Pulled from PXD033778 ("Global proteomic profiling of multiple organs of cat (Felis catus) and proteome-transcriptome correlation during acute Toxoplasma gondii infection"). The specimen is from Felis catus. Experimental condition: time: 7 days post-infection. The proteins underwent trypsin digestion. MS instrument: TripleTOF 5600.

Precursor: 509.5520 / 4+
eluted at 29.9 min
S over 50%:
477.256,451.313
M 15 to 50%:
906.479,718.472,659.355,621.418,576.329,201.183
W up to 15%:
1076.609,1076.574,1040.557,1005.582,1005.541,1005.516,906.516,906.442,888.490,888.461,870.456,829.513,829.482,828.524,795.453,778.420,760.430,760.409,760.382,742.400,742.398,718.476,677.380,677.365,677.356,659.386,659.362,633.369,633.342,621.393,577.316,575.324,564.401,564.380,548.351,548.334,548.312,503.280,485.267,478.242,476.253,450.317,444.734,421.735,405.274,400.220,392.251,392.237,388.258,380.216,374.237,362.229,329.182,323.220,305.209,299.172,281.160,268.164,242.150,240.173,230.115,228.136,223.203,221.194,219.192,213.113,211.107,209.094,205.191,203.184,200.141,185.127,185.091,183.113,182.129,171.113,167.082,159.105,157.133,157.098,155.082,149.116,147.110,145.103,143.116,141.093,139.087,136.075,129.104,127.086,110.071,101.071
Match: [+304.2054]-GDVTTQVALQPGLK[+304.2054] 99%
Chemical formula: C76[13C]14H155N23[15N]2O27 | Monoisotopic mass: 2034.1935 Da | Share of listed intensity explained: 50% | Backbone bonds with an ion: 12 of 13 | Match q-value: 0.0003 | From protein: Superoxide dismutase (SOD2, A0ABI7Z3P6) | Position in protein: 76-89 | Taxon: Felis catus | Precursor neutral mass: 2034.179 Da
Matched peaks: 101.071: imm. Q | 127.086: int PG-28 | 143.116: int VA-28 | 155.082: int PG | 157.133: int AL-28 | 171.113: int VA | 185.127: int AL | 242.150: int LQ | 268.164: int PGL | 305.209: tag ion | 329.182: int TQV | 362.229: b1 | 451.313: y1 | 477.256: b2 | 548.334: a3 | 564.401: y2 | 576.329: b3 | 621.418: y3 | 659.362: b4-18 | 677.380: b4 | 718.476: y4 | 760.409: b5-18 | 778.420: b5 | 829.513: y5-17 | 888.461: b6-18 | 906.479: b6 | 1005.541: b7 | 1076.574: b8